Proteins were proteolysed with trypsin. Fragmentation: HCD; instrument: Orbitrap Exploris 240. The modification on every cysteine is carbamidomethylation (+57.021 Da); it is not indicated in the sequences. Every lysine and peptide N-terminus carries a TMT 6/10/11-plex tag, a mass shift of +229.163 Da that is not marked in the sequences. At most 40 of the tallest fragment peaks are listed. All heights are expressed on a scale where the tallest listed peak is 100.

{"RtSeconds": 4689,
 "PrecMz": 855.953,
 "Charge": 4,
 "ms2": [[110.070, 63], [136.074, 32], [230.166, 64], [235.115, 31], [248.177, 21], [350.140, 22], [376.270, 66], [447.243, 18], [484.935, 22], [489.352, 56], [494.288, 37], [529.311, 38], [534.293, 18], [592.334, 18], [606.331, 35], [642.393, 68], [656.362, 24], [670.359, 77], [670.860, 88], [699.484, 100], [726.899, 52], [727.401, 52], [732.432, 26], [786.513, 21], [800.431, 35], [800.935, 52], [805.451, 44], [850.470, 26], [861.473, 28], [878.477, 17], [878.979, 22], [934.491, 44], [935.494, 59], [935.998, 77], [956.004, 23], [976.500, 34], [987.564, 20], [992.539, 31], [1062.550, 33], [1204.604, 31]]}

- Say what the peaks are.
  - 376.270: y1 +K
- 489.352: y2 +L
- 732.432: y4 +NE
- 861.473: y5 +E
- 976.500: y6 +D
- 1204.604: y8 +DI
- 987.564: b6
- 494.288: b6(2+)
- 606.331: b8(2+) +SH
- 670.359: b9(2+) +Q
- 447.243: b9(3+)
- 726.899: b10(2+) +L
- 484.935: b10(3+)
- 800.431: b11(2+) +F
- 878.477: b13(2+) +VG
- 935.494: b14(2+) +N
- 235.115: internal PH
- 350.140: internal PHD
- 110.070: H immonium
- 136.074: Y immonium
- 230.166: whole tag
- 670.860: b9(2+)+i
- 727.401: b10(2+)+i
- 800.935: b11(2+)+i
- 878.979: b13(2+)+i
- 935.998: b14(2+)+i

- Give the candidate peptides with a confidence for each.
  {"IIRYPDSHQLFVGNLPHDIDENELK": 0.99}

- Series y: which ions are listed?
  y1, y2, y4, y5, y6 and y8.

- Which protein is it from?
  Ras GTPase-activating protein-binding protein 2 (G3bp2, P97379), residues 324 to 348.

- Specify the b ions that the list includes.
  b6, b8, b9, b10, b11, b13 and b14.